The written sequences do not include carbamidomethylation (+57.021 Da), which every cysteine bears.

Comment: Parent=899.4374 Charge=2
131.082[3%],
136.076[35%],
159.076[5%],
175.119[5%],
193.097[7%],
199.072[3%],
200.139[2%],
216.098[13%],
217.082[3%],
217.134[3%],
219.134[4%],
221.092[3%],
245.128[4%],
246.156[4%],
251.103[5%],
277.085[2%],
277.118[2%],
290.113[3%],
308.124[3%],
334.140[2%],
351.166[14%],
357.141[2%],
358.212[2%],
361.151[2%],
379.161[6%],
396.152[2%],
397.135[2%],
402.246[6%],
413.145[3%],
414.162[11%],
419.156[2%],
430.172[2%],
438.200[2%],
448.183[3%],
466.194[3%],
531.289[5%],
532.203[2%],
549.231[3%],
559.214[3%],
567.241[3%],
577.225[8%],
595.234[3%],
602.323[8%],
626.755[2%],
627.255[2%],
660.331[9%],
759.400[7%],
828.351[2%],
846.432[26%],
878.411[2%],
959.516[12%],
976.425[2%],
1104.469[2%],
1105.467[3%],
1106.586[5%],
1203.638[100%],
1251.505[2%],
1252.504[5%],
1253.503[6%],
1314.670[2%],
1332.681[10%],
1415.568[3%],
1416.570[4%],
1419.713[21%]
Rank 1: SAGYSEPFLSVEEGVAR - confident, 99%
Modified residues: none
Monoisotopic mass: 1796.8581 Da
Error: +1.2 ppm
From protein: ADP-L-glycero-D-manno-heptose-6-epimerase (hldD, Q0KDH0)
Protein's organism: Cupriavidus necator
Peak annotations:
131.082 → a2
136.076 → Imm-Y
159.076 → b2
175.119 → y1
193.097 → GY-28 internal
199.072 → SE-18 internal
216.098 → b3
217.082 → SE internal
217.134 → PF-28 internal
221.092 → GY internal
245.128 → PF internal
246.156 → y2
251.103 → YS internal
290.113 → GYS-18 internal
308.124 → GYS internal
351.166 → a4
358.212 → PFL internal
361.151 → b4-18
379.161 → b4
402.246 → y4
438.200 → a5
448.183 → b5-18
466.194 → b5
531.289 → y5
567.241 → a6
577.225 → b6-18
595.234 → b6
602.323 → y11^2
660.331 → y6
759.400 → y7
846.432 → y8
959.516 → y9
1106.586 → y10
1203.638 → y11
1314.670 → y12-18
1332.681 → y12
1419.713 → y13

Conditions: Species sampled: Cupriavidus necator H16. Experimental condition: strain: H16 (DSM 428); genome: GCA_000009285.2; material: whole cells; setting: chemostat steady state; medium: minimal medium, ammonium limitation (fructose carbon source); dilution rate: 0.25 per hour. Digest: trypsin. Instrument: Q Exactive HF, HCD.